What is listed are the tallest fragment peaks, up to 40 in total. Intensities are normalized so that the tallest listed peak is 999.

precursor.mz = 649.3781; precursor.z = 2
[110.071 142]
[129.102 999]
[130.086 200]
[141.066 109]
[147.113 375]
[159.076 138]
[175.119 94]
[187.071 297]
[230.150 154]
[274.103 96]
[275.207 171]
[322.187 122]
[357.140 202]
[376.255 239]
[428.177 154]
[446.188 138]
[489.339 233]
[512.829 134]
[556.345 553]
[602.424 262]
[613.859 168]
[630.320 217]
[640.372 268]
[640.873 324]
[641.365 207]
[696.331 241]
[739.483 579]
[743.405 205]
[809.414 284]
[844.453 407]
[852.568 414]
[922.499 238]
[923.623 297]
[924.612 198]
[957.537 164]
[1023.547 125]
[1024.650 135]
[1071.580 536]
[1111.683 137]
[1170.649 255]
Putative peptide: ADSTALHLLTKK (very high)
Modifications: none
Calculated mass: 1296.7402 Da
Bond coverage: 10 of 11
From protein: site-specific DNA-methyltransferase (adenine-specific) (Amuc_1915, B2UNL2)
Location: 746-757
Taxon: Akkermansia muciniphila
Order taken from the database: T4-A5
Assignments:
[110.071 142] = Imm-H
[129.102 999] = y1-H2O
[130.086 200] = y1-NH3
[141.066 109] = n/a
[147.113 375] = y1
[159.076 138] = a2
[175.119 94] = n/a
[187.071 297] = b2
[230.150 154] = internal-TK
[274.103 96] = b3
[275.207 171] = y2
[322.187 122] = internal-ALH
[357.140 202] = b4-H2O
[376.255 239] = y3
[428.177 154] = b5-H2O
[446.188 138] = b5
[489.339 233] = y4
[512.829 134] = y9 2+
[556.345 553] = y10 2+
[602.424 262] = y5
[613.859 168] = y11 2+
[630.320 217] = n/a
[640.372 268] = prec-H2O 2+
[640.873 324] = prec-H2O 2+ isotope
[641.365 207] = n/a
[696.331 241] = b7
[739.483 579] = y6
[743.405 205] = n/a
[809.414 284] = b8
[844.453 407] = n/a
[852.568 414] = y7
[922.499 238] = b9
[923.623 297] = n/a
[924.612 198] = n/a
[957.537 164] = n/a
[1023.547 125] = b10
[1024.650 135] = y9
[1071.580 536] = n/a
[1111.683 137] = y10
[1170.649 255] = n/a

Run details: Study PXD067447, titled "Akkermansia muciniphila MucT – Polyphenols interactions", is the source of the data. Organism of origin: Akkermansia muciniphila ATCC BAA-835. Sample details: strain: MucT (ATCC BAA-835); material: cells; medium: basal medium; treatment: vehicle control; time: 21 h. Proteolysis was carried out with trypsin. Measured on Orbitrap Exploris 480 (HCD).